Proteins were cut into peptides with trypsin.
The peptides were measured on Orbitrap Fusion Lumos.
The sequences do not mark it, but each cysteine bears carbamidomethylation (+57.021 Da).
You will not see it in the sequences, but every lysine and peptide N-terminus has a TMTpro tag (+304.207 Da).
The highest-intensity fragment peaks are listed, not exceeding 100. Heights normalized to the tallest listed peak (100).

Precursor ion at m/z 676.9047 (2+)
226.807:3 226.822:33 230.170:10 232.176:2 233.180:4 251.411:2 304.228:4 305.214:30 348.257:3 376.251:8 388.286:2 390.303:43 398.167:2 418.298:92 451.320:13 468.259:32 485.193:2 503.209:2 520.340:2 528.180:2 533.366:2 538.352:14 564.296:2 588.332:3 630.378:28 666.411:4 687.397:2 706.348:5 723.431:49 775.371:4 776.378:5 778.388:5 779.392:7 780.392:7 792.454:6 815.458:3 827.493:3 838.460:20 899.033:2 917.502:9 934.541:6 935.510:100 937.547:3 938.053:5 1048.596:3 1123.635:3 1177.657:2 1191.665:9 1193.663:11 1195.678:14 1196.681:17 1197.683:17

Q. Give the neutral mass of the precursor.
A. Result 1351.795 Da; calc: (m/z − 1.00728) × 2.

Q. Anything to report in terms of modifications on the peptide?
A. Yes. To be listed: deamidation on N3.

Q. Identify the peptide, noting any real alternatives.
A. LPN[Deamidated]GQSK
Assignment confidence: 99%

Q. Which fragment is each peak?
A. 305.21 (intact tag), 390.30 (a1), 398.17 (internal-PN[Deamidated]GQ), 418.30 (b1), 451.32 (y1), 468.26 (y6^2), 520.34 (y2-H2O), 538.35 (y2), 630.38 (b3), 666.41 (y3), 687.40 (b4), 723.43 (y4), 815.46 (b5), 838.46 (y5), 917.50 (y6-H2O), 935.51 (y6)

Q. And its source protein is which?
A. Regulator of nucleoside diphosphate kinase (rnk, Q6MQZ8), residues 113 to 119.

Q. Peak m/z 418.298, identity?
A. m/z 418.298 is labelled b1, which refers to the first residue (L), charge 1+.

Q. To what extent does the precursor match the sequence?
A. The error is -0.6 ppm relative to the theoretical m/z of 676.9051.